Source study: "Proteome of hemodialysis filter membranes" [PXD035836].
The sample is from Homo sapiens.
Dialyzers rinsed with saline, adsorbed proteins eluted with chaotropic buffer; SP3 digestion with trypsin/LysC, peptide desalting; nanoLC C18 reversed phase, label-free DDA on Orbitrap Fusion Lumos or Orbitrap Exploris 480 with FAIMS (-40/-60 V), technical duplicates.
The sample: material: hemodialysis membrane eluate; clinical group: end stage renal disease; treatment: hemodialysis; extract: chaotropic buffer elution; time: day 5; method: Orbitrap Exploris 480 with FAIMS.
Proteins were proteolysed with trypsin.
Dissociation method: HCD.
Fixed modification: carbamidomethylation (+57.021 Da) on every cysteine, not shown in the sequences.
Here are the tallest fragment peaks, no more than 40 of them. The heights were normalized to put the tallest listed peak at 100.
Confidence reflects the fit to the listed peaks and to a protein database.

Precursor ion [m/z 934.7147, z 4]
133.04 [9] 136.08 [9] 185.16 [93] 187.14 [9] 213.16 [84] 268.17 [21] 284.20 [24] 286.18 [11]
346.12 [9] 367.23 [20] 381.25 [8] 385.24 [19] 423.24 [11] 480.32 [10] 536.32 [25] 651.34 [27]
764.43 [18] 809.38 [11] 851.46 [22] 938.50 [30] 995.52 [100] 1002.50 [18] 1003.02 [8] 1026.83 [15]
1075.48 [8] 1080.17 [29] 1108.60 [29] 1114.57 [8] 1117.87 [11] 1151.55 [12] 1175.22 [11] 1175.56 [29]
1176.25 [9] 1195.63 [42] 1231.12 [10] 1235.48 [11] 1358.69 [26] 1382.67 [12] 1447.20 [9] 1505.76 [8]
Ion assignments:
mz,ion
423.24,y3
536.32,y4
651.34,y5
764.43,y6
851.46,y7
938.50,y8
995.52,y9
1108.60,y10
1195.63,y11
1358.69,y12
1505.76,y13
1002.50,y18^2
1231.12,y22^2
1382.67,y25^2
1447.20,y26^2
1026.83,y28^3
1080.17,y29^3
1117.87,y30^3
1151.55,y31^3
1175.22,y32^3
213.16,b2
284.20,b3
385.24,b4
367.23,b4-H2O
480.32,b5-H2O
185.16,a2
268.17,LAT-H2O internal
286.18,LAT internal
346.12,CGQ internal
133.04,imm C(cam)
136.08,imm Y
1175.56,y32^3+i
Proposed sequence: VLATLCGQESTDTERAPGKDTFYSLGSSLDITFR
P(correct): 99%
Chemical formula: C161H255N43O57S; Precursor error: +5.3 ppm; Matched intensity: 92%; Cleavages seen: 20 of 33; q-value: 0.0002; From protein: Mannan-binding lectin serine protease 2 (MASP2, O00187); Position in protein: 85-118; Protein's organism: Homo sapiens; Residues the ladder does not order: V1-L2, G7-Q8, S10-D12, T13-A16, P17-T21, T32-R34